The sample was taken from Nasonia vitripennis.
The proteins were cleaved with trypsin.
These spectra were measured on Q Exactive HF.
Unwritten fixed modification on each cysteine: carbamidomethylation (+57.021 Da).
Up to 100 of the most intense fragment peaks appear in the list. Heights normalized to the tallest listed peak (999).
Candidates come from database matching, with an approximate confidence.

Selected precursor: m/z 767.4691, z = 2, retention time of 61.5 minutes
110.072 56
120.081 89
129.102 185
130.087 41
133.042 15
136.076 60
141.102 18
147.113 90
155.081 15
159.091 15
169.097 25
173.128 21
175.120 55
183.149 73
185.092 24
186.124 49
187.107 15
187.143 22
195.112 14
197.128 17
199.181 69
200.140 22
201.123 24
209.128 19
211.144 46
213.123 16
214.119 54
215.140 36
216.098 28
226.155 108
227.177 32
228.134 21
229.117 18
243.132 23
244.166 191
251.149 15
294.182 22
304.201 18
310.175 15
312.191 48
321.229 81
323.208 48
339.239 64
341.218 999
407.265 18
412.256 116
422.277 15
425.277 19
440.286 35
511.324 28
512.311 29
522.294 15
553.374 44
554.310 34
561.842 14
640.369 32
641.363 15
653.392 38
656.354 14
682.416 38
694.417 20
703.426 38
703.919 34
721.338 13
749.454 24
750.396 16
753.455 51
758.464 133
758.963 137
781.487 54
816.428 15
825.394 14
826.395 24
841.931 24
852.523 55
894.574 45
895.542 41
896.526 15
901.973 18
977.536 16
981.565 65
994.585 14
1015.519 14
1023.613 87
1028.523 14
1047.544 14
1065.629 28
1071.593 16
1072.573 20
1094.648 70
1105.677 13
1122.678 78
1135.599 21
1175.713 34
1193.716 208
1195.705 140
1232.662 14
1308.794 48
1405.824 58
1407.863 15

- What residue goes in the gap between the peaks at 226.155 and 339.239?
  Difference 113.084, in line with leucine or isoleucine (L/I) (residue mass 113.084).

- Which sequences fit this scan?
  KPLTLEVIEVAPPK
How sure: 99%

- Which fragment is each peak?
  129.102 y1-H2O | 130.087 y1-NH3 | 141.102 AP-CO internal | 147.113 y1 | 169.097 AP internal | 183.149 PL-CO internal | 187.143 LT-CO internal | 195.112 PP internal | 197.128 LT-H2O internal | 201.123 EV-CO internal | 209.128 b2-NH3 | 211.144 PL internal | 215.140 LT internal | 226.155 b2 | 229.117 EV internal | 244.166 y2 | 294.182 PLT-H2O internal | 312.191 PLT internal | 321.229 b3-H2O | 323.208 y3-H2O | 339.239 b3 | 341.218 y3 | 412.256 y4 | 422.277 b4-H2O | 425.277 PLTL internal | 440.286 b4 | 511.324 y5 | 512.311 b9(2+) | 553.374 b5 | 561.842 b10(2+) | 640.369 y6 | 653.392 PLTLEV internal | 682.416 b6 | 694.417 b13(2+) | 703.426 y13(2+) | 753.455 y7 | 758.464 p-H2O(2+) | 758.963 p-NH3(2+) | 781.487 b7 | 852.523 y8 | 894.574 b8 | 981.565 y9 | 1023.613 b9 | 1094.648 y10 | 1122.678 b10 | 1175.713 b11-H2O | 1193.716 b11 | 1195.705 y11 | 1308.794 y12 | 1405.824 y13